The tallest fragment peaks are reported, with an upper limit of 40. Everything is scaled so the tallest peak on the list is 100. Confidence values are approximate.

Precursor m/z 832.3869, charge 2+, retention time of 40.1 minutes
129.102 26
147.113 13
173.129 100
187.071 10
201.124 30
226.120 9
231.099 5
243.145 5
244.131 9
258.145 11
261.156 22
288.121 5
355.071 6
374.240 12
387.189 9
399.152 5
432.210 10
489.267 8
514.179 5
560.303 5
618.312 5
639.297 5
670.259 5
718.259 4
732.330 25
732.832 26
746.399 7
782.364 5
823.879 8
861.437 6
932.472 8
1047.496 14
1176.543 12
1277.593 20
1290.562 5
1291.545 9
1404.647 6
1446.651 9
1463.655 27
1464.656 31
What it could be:
- TVGETEDADKEDINK (99%)
Modified residues: none
Elemental formula: C67H110N18O31
Calculated mass: 1662.7584 Da
Precursor neutral mass: 1662.759 Da
Annotation:
147.113: y1
261.156: y2
374.240: y3
489.267: y4
618.312: y5
746.399: y6
861.437: y7
932.472: y8
1047.496: y9
1176.543: y10
1277.593: y11
639.297: y11²⁺
1463.655: y13
732.330: y13²⁺
201.124: b2
258.145: b3
387.189: b4
129.102: y1-H2O
243.145: y2-H2O
244.131: y2-NH3
173.129: a2
823.879: prec-NH3²⁺
187.071: GE internal
231.099: ET internal
288.121: GET internal
732.832: y13²⁺ isotope
1464.656: y13 isotope

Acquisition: organism=Arabidopsis thaliana. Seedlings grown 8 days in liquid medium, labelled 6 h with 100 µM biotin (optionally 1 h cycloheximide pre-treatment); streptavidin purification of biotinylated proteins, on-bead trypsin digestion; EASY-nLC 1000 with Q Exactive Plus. Recorded for this sample: material: seedlings; time: 8 days growth, 6 h biotin labelling; medium: liquid medium; extract: streptavidin-purified biotinylated proteins, on-bead trypsin digest. Digestion was done with trypsin. Mass spectrometer: Q Exactive Plus.